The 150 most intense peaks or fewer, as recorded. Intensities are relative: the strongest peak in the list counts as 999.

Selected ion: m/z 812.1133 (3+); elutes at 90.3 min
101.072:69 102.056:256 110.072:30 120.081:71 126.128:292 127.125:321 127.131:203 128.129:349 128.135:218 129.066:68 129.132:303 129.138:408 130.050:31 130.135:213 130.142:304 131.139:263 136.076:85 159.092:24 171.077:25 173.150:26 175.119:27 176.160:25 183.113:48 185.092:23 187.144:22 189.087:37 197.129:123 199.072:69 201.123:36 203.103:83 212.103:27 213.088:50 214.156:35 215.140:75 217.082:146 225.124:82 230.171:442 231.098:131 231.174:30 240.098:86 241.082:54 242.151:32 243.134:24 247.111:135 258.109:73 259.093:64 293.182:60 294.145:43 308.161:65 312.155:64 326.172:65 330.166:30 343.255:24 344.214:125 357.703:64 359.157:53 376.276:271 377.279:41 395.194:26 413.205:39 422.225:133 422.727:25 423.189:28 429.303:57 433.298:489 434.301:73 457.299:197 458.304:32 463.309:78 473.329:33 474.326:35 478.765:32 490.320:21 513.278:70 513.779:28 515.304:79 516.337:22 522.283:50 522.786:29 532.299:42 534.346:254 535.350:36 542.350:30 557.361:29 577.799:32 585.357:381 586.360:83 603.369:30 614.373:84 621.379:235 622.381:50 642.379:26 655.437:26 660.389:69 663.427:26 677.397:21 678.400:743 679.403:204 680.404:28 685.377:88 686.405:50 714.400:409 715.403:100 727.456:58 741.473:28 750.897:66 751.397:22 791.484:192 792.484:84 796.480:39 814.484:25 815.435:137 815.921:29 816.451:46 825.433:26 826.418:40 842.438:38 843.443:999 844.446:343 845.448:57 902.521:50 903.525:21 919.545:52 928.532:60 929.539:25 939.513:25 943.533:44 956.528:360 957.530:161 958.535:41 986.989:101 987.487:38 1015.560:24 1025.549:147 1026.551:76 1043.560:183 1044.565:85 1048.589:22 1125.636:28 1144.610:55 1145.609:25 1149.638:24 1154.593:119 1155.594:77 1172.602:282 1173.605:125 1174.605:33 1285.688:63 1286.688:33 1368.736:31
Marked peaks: {"101.072": "Imm-Q", "102.056": "Imm-E", "126.128": "tag reporter", "127.125": "tag reporter", "127.131": "tag reporter", "128.129": "tag reporter", "128.135": "tag reporter", "129.132": "tag reporter", "129.138": "tag reporter", "130.135": "tag reporter", "130.142": "tag reporter", "131.139": "tag reporter", "230.171": "whole tag", "231.174": "whole tag M+1", "312.155": "int. EIS-18", "330.166": "int. EIS", "344.214": "b1", "376.276": "y1", "377.279": "y1 M+1", "429.303": "a2", "433.298": "y2", "434.301": "y2 M+1", "457.299": "b2", "458.304": "b2 M+1", "557.361": "a3", "585.357": "b3", "586.360": "b3 M+1", "686.405": "a4", "714.400": "b4", "715.403": "b4 M+1", "825.433": "b5-18", "826.418": "b5-17", "843.443": "b5", "844.446": "b5 M+1", "845.448": "b5 M+2", "928.532": "a6", "929.539": "a6 M+1", "956.528": "b6", "957.530": "b6 M+1", "958.535": "b6 M+2", "1015.560": "a7", "1025.549": "b7-18", "1026.551": "b7-18 M+1", "1043.560": "b7", "1044.565": "b7 M+1"}
Putative peptide: (tmt)-NLQEEISDLTDQVSLSGK(tmt)
Estimated confidence: high, 98%
Mass error: +7.2 ppm
Backbone bonds with an ion: 9 of 17
Organism: Mus musculus
Observed mass: 2433.318 Da
Order not shown by the fragments: D8-S16

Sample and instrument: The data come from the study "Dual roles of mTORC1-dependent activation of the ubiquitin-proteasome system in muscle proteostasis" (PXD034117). The sample comes from Mus musculus. Sample conditions: material: skeletal muscle. Enzymatic digestion was performed using trypsin. The measurements were made on Q Exactive HF.